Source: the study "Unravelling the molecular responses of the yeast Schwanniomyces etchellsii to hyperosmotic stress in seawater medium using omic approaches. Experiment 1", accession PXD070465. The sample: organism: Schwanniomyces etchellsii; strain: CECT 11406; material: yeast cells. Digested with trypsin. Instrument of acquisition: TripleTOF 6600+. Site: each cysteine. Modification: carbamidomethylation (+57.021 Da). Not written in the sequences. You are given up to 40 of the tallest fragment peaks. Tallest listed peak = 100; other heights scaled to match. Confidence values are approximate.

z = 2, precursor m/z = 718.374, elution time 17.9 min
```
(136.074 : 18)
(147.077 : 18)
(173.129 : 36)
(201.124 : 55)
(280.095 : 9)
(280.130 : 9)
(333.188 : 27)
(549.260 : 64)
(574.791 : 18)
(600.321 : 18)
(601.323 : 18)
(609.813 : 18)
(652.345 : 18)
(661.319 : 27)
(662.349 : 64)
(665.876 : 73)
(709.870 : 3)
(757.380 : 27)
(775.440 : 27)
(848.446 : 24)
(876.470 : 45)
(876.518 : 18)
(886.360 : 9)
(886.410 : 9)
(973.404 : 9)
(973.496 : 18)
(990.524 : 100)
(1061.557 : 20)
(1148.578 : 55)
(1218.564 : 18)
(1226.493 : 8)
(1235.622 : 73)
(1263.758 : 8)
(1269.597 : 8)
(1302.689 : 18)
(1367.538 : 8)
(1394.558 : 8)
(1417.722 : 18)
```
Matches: {"SLSSANTLLESGTR": "high, 99%"}
PTMs: none; Formula: C58H102N18O24; Calculated monoisotopic mass: 1434.7314 Da; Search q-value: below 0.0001; Stretches of unproven order: S1-L2, E10-S11, G12-R14
Peak assignments: 333.188 y3, 549.260 y5, 662.349 y6, 775.440 y7, 876.470 y8, 990.524 y9, 1061.557 y10, 1148.578 y11, 574.791 y11^2, 1235.622 y12, 201.124 b2, 661.319 b7, 973.496 y9-17, 609.813 y12-17^2, 757.380 b8-17, 173.129 a2, 709.870 precursor-17^2